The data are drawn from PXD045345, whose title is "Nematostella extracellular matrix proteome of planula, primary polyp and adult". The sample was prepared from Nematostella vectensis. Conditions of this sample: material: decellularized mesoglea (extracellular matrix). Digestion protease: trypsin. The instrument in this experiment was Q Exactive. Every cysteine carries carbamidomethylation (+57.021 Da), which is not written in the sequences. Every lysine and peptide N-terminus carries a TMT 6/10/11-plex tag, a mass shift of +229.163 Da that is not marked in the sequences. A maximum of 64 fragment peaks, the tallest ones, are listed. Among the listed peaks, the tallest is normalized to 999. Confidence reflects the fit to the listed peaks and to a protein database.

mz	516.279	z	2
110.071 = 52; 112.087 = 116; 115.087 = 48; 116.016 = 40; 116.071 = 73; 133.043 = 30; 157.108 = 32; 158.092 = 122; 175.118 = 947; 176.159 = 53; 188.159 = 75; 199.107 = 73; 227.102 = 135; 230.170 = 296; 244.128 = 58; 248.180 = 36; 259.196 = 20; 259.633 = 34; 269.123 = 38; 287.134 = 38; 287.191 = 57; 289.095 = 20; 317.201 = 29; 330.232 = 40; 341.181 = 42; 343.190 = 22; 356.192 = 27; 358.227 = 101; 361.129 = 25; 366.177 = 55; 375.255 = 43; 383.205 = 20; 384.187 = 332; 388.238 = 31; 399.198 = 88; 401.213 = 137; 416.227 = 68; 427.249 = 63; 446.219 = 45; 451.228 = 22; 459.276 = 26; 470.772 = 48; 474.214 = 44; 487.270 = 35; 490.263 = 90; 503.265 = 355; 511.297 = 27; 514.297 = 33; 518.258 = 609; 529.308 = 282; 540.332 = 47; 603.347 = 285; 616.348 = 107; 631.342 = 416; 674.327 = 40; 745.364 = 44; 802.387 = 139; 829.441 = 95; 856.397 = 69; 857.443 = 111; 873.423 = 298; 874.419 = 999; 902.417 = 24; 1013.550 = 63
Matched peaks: {"Imm-R-NH3": 112.087, "Imm-C(cam)": 133.043, "y1-H2O": 157.108, "y1-NH3": 158.092, "y1": 175.118, "internal PE-CO": 199.107, "internal PE": 227.102, "intact tag": 230.170, "a1": 259.196, "y2-NH3": 287.134, "b1": 287.191, "a2": 330.232, "b2": 358.227, "y3-H2O": 383.205, "y3-NH3": 384.187, "y3": 401.213, "a3": 490.263, "y4": 514.297, "b3": 518.258, "a4": 603.347, "b4": 631.342, "y5": 674.327, "y6": 745.364, "a6": 829.441, "b6": 857.443}
Interpretation: GACIPER
Certainty: 0.98
Modified residues: only the fixed ones | Theoretical neutral mass: 1030.5433 Da | Bonds covered: 5 of 6 | Neutral mass: 1030.543 Da | Order not shown by the fragments: P5-E6